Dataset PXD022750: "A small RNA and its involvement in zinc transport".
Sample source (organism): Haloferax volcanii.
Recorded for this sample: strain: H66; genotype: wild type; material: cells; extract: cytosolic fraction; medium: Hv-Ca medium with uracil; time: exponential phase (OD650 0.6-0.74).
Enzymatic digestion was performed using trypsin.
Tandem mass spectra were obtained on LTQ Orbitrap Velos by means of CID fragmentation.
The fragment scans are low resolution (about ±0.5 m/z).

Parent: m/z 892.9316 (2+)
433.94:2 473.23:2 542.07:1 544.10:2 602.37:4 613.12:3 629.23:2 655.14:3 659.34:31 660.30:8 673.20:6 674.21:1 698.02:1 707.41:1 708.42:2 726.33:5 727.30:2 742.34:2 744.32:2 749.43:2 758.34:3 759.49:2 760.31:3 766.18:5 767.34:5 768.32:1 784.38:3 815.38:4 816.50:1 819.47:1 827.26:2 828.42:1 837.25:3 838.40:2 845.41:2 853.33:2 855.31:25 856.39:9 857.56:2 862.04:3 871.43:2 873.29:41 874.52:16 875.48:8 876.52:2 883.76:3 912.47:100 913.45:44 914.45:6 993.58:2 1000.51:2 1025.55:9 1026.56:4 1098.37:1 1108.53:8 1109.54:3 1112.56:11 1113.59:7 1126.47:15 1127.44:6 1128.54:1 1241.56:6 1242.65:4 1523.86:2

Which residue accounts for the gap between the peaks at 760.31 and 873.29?
The two peaks differ by 112.98; this matches leucine or isoleucine (L/I), residue mass 113.08.

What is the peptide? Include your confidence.
AEDDLESLPGVGPATADK
Match confidence: very high
Next best: none close

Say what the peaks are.
602.37: y6 | 659.34: y7 | 758.34: y8 | 815.38: y9 | 912.47: y10 | 1025.55: y11 | 1112.56: y12 | 1241.56: y13 | 544.10: b5 | 673.20: b6 | 760.31: b7 | 873.29: b8 | 1126.47: b11 | 726.33: y15-18^2 | 655.14: b6-18 | 742.34: b7-18 | 855.31: b8-18 | 1108.53: b11-18 | 845.41: a8 | 660.30: y7 M+1 | 674.21: b6 M+1 | 759.49: y8 M+1 | 816.50: y9 M+1 | 856.39: b8-18 M+1 | 913.45: y10 M+1 | 1026.56: y11 M+1 | 1109.54: b11-18 M+1 | 1113.59: y12 M+1 | 1127.44: b11 M+1 | 1242.65: y13 M+1

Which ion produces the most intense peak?
Identity of m/z 912.47: y10 - the last 10 residues (PGVGPATADK), charge 1+.

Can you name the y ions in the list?
y6, y7, y8, y9, y10, y11, y12 and y13.

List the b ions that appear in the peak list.
b5, b6, b7, b8 and b11.